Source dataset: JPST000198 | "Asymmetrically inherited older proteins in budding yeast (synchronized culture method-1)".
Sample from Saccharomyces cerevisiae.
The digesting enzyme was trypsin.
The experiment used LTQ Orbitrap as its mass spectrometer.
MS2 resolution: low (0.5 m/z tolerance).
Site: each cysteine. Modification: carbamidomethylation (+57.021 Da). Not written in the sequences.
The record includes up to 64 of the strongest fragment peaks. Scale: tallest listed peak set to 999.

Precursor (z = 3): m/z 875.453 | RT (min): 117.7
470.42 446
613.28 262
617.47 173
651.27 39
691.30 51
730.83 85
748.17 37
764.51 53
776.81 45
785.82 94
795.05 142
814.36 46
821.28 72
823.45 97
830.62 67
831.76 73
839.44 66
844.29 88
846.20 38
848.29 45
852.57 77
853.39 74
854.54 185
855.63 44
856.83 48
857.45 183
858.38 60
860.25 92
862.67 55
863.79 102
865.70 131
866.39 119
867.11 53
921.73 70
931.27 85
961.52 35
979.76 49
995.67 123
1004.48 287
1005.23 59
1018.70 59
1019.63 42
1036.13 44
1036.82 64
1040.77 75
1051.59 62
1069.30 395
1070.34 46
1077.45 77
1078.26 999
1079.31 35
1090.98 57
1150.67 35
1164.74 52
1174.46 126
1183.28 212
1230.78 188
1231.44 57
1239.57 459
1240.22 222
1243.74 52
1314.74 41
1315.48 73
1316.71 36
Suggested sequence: KDAEPVTIFEIGCGAGNTFFPILK
Conf.: 99%
Also possible: -
Modifications: only the fixed ones
Chemical formula: C121H186N28O35S
Share of listed intensity explained: 60%
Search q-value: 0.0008
Protein match: tRNA(Thr) (cytosine(32)-N(3))-methyltransferase (ABP140, Q08641)
Position in protein: 430-453
Neutral mass: 2623.337 Da
Labelled peaks: 470.42 -> y4, 617.47 -> y5, 730.83 -> b13 2+, 748.17 -> y14 2+, 764.51 -> y6, 795.05 -> b15 2+, 823.45 -> b16 2+, 854.54 -> b8, 855.63 -> b8 isotope, 865.70 -> y7, 931.27 -> b18 2+, 961.52 -> y8-H2O, 979.76 -> y8, 995.67 -> b19-H2O 2+, 1004.48 -> b19 2+, 1018.70 -> y9-H2O, 1036.82 -> y9, 1069.30 -> b20-H2O 2+, 1078.26 -> b20 2+, 1164.74 -> y11, 1183.28 -> b22 2+, 1230.78 -> b23-H2O 2+, 1239.57 -> b23 2+, 1243.74 -> b11